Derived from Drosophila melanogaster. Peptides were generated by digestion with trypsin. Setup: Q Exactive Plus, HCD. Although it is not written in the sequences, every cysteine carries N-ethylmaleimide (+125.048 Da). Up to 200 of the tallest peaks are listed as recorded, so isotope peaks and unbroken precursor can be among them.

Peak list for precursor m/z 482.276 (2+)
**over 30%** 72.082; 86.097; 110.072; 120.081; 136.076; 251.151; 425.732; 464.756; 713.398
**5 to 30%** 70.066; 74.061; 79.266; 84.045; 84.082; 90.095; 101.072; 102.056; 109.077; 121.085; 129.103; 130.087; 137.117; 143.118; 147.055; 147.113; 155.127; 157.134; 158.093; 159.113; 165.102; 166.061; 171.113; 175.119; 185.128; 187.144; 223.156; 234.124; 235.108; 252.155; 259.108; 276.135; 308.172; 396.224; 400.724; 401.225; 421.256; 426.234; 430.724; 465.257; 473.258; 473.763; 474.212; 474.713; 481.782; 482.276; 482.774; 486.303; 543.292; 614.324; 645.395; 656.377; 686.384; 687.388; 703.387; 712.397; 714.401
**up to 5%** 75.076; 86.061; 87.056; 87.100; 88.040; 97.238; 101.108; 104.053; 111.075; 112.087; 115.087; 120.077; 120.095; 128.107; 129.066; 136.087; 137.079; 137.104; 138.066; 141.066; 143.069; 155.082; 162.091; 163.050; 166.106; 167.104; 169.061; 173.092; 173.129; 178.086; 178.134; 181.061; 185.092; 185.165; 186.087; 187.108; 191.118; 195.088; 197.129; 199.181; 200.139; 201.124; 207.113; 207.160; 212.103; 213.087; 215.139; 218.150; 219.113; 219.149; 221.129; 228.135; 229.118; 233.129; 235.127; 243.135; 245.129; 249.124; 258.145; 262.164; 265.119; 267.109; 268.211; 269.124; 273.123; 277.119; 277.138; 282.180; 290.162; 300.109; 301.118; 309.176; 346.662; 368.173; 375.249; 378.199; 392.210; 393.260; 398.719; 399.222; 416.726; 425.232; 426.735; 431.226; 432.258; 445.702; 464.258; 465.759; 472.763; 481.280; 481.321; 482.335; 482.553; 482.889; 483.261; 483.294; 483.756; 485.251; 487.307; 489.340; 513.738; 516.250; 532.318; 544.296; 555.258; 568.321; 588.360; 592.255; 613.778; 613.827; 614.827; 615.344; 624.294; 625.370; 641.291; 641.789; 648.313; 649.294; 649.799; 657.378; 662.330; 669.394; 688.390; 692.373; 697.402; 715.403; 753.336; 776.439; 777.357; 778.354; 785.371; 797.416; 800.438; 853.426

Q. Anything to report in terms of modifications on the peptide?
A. Yes, a heavy SILAC label on R9.

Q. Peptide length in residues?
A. Its length is 9 residues.

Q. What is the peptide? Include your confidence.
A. LHGIFPGGR[+10.0083] 99%

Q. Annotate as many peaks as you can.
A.
713.398,y(7)
86.097,imm(L/I)
251.151,b(2)
425.732,y(8)++
120.081,imm(F)
110.072,imm(H)
482.276,parent++
714.401,y(7) iso1
426.234,y(8)++ iso1
70.066,imm(P)
223.156,a(2)
543.292,y(5)
308.172,b(3)
185.128,y(1)
396.224,y(4)
143.118,GI-CO internal
656.377,y(6)
252.155,b(2) iso1
482.774,parent++ iso1
421.256,b(4)
171.113,GI internal
121.085,imm(F) iso1
195.088,HG internal
426.735,y(8)++ iso2
544.296,y(5) iso1
87.100,imm(L/I) iso1
309.176,b(3) iso1
568.321,b(5)
111.075,imm(H) iso1
212.103,PGG internal
155.082,PG internal
290.162,b(3)-H2O
393.260,a(4)
715.403,y(7) iso2
245.129,FP internal
657.378,y(6) iso1

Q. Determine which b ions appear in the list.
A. b2, b3, b4 and b5.

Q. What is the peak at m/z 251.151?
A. For m/z 251.151, the assignment is b(2): the first 2 residues (LH), charge 1+.

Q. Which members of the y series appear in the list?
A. y1, y4, y5, y6, y7 and y8.